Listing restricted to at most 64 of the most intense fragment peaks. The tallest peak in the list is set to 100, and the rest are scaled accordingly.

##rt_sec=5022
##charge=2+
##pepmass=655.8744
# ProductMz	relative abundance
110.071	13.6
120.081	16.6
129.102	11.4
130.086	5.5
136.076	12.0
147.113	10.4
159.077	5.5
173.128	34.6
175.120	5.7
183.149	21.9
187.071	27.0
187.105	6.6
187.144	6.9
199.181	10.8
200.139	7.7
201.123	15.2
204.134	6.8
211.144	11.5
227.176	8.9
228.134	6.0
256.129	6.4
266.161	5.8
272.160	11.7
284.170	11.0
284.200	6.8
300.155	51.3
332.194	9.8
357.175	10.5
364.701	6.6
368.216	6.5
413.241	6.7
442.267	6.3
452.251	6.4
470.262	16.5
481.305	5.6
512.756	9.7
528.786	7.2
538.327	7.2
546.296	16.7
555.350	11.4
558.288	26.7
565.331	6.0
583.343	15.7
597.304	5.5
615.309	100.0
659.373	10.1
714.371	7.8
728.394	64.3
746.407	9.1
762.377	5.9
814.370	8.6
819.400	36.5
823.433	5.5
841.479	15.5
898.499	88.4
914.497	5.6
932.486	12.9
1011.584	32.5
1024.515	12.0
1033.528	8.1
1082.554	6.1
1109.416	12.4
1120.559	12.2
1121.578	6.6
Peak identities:
129.102: y(1)-H2O+
130.086: y(1)-NH3+
147.113: y(1)+
159.077: a(2)+
187.071: b(2)+
187.105: y(2)-NH3+
199.181: int IL-CO
204.134: y(2)+
227.176: int IL
272.160: a(3)+
300.155: b(3)+
332.194: y(4)+
364.701: y(8)++
413.241: b(4)+
442.267: a(5)+
452.251: b(5)-H2O+
470.262: b(5)+
555.350: a(6)+
558.288: y(6)+
565.331: b(6)-H2O+
583.343: b(6)+
597.304: y(7)-H2O+
615.309: y(7)+
728.394: y(8)+
841.479: y(9)+
898.499: y(10)+
1011.584: y(11)+
Plausible peptides:
  GEILGLLGPEGAGK	very high
Elemental formula: C58H99N15O19
Precursor mass error: +7.7 ppm
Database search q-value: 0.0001
Observed mass: 1309.734 Da
Order taken from the database: G1-E2, P9-E10, G11-A12

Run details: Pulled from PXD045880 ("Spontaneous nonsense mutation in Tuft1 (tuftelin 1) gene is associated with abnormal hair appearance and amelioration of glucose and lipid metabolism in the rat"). Sample organism: Rattus norvegicus. Sample details: strain: BXH6 recombinant inbred; material: liver; genotype: Tuft1 nonsense mutant. The protease here was trypsin. MS instrument: Orbitrap Exploris 480 | fragmentation: HCD.